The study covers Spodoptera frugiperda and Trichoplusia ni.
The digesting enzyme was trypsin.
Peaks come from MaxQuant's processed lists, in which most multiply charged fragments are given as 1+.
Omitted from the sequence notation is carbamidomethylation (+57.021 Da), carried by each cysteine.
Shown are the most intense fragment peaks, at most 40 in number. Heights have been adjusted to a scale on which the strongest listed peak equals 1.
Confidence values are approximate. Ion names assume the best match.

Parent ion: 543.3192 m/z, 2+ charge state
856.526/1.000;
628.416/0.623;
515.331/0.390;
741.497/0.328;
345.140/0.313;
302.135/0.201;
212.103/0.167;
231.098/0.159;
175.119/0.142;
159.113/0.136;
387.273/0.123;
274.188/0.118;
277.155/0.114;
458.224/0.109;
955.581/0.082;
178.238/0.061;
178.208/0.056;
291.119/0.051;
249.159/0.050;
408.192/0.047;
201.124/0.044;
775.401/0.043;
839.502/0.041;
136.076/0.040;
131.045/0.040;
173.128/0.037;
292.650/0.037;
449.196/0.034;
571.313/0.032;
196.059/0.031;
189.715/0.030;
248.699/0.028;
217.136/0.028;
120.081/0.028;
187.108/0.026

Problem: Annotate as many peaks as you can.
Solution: y1 +R (175.119), y2 +V (274.188), y3 +L (387.273), y4 +Q (515.331), y5 +L (628.416), y6 +L (741.497), y7 +D (856.526), b1 +(carb)-S (131.045), b3 +VD (345.140), b4 +L (458.224), b5 +L (571.313), y7-17 (839.502), b2-18 (212.103)

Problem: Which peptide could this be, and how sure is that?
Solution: (carb)-SVDLLQLVR
P(correct): 90%

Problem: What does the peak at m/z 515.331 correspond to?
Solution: The signal at m/z 515.331 corresponds to y4, namely the last 4 residues (QLVR), charge 1+.

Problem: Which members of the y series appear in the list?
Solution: y1, y2, y3, y4, y5, y6 and y7.